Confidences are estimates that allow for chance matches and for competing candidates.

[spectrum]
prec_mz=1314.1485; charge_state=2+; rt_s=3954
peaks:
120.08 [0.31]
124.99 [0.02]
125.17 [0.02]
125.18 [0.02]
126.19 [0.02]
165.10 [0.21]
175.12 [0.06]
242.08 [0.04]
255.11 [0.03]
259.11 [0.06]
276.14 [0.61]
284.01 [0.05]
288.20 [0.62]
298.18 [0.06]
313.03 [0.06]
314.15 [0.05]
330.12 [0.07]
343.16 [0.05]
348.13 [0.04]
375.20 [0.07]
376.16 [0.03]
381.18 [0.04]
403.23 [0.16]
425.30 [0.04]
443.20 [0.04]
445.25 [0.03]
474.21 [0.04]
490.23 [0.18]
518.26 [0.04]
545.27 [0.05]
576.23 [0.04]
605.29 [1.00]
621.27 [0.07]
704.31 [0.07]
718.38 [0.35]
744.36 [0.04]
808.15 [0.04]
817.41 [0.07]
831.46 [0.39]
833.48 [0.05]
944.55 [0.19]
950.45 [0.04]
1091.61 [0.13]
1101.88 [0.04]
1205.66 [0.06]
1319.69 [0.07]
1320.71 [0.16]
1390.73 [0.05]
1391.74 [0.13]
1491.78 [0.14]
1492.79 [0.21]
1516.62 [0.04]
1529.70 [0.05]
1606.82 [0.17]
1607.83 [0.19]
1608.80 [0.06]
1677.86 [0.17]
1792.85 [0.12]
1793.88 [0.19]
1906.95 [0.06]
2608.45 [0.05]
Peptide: FQVDMTLDADTANNFLLISDDLR 0.60; else FQVDMTLDAN[Deamidated]TANNFLLISDDLR 0.20; else FQVDMTLDANTAN[Deamidated]NFLLISDDLR 0.10
Neutral mass: 2626.282 Da
Fragment matches for the first candidate: 120.08 (immonium F); 175.12 (y1+); 259.11 (b2-NH3+); 276.14 (b2+); 288.20 (y2+); 330.12 (int(DMT-H2O)); 343.16 (int(QVD)); 348.13 (int(DMT)); 375.20 (b3+); 403.23 (y3+); 490.23 (b4+); 518.26 (y4+); 605.29 (y5+); 621.27 (b5+); 704.31 (b6-H2O+); 718.38 (y6+); 831.46 (y7+); 944.55 (y8+); 1091.61 (y9+); 1205.66 (y10+); 1319.69 (y11+); 1390.73 (y12+); 1491.78 (y13+); 1492.79 (y13+ isotope); 1606.82 (y14+); 1607.83 (y14+ isotope); 1677.86 (y15+)

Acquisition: This one is from Homo sapiens. The enzyme used for digestion was trypsin. MS2 fragmentation method: HCD.